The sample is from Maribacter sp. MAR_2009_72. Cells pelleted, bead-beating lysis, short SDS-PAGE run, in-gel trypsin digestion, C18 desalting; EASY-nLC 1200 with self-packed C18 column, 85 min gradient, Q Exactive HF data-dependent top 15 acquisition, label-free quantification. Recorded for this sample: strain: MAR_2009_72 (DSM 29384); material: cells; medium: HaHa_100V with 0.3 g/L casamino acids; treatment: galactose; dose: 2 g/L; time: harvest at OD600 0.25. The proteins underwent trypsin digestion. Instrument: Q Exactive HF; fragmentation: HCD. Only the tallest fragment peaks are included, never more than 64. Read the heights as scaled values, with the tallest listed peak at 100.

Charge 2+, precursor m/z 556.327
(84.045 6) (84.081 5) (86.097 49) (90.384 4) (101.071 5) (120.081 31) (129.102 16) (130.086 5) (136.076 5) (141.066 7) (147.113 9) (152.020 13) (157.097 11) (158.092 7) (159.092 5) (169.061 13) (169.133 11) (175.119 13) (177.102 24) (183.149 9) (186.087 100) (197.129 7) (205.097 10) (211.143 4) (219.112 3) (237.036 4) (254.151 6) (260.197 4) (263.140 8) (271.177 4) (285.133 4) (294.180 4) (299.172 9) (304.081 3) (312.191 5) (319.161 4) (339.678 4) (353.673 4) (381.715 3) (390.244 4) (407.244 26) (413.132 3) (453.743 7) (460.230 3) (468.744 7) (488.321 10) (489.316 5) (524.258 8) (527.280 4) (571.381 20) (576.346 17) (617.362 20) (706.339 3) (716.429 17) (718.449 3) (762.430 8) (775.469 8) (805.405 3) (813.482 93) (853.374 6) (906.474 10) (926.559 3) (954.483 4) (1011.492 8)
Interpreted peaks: 175.119 [y1 +R]; 488.321 [y4 +SLI]; 617.362 [y5 +E]; 716.429 [y6 +V]; 813.482 [y7 +P]; 407.244 [y7++]; 926.559 [y8 +L]; 186.087 [b2 +AN]; 299.172 [b3 +L]; 169.061 [b2-NH3]; 158.092 [a2]; 271.177 [a3]; 169.133 [internal-PV-CO]; 183.149 [internal-LP-CO]; 197.129 [internal-PV]; 211.143 [internal-LP]; 84.045 [imm. E-H2O]; 86.097 [imm. L/I]
Possible sequences:
1) ANLPVESLIR [0.99]
Mods: none; Formula: C49H86N14O15; Monoisotopic mass: 1110.6397 Da; Explained intensity: 54%; Cleavages seen: 6 of 9; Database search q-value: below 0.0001; Measured neutral mass: 1110.639 Da